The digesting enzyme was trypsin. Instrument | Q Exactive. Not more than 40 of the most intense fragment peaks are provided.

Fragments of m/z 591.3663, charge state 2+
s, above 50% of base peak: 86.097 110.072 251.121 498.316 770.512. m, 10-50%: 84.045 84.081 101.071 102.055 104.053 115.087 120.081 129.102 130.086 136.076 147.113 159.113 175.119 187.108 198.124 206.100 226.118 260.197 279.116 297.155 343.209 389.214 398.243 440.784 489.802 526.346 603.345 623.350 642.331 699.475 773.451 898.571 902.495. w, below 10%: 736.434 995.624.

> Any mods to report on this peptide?
No, nothing to report.

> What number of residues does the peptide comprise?
Number of residues: 11.

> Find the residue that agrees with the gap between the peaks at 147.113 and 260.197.
The interval measures 113.084 and matches leucine or isoleucine (L/I), residue mass 113.084.

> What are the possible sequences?
VSPQALNVIIK (almost certain)

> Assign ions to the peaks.
imm(Q-NH3) = 84.045 | imm(K-NH3) = 84.081 | imm(L/I) = 86.097 | imm(Q) = 101.071 | y1-H2O = 129.102 | y1-NH3 = 130.086 | y1 = 147.113 | a2 = 159.113 | b2 = 187.108 | y2 = 260.197 | PQA internal = 297.155 | y9-NH3++ = 489.802 | y9++ = 498.316 | PQALNV internal = 623.350 | y6 = 699.475 | y7 = 770.512 | y8 = 898.571 | y9 = 995.624

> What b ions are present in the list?
b2.